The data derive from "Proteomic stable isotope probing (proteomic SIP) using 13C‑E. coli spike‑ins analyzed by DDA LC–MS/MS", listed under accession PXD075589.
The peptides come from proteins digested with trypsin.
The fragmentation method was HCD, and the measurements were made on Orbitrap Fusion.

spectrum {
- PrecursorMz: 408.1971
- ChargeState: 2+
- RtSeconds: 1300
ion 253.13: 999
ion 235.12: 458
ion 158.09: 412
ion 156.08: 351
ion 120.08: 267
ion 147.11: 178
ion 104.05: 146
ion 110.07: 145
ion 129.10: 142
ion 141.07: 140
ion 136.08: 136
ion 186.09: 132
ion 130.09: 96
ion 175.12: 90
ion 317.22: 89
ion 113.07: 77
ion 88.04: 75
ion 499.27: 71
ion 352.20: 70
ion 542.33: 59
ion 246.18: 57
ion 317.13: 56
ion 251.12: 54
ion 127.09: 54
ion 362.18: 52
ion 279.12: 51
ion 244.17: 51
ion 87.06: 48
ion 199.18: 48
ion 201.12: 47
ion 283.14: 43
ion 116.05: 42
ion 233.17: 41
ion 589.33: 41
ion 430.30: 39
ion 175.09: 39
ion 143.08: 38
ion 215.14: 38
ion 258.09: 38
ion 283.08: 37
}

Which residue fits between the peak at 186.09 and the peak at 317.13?
Here the gap is 131.04, a match for methionine (M) with its residue mass of 131.04.

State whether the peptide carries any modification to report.
No, none.

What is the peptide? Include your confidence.
NAMFVPH
Match probability: 95%

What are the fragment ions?
87.06 -> a1, 104.05 -> M immonium, 110.07 -> H immonium, 120.08 -> F immonium, 156.08 -> y1, 158.09 -> a2, 186.09 -> b2, 235.12 -> y2-H2O, 251.12 -> int MF-CO, 253.13 -> y2, 279.12 -> int MF, 317.13 -> b3, 352.20 -> y3, 499.27 -> y4

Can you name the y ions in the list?
y1, y2, y3 and y4.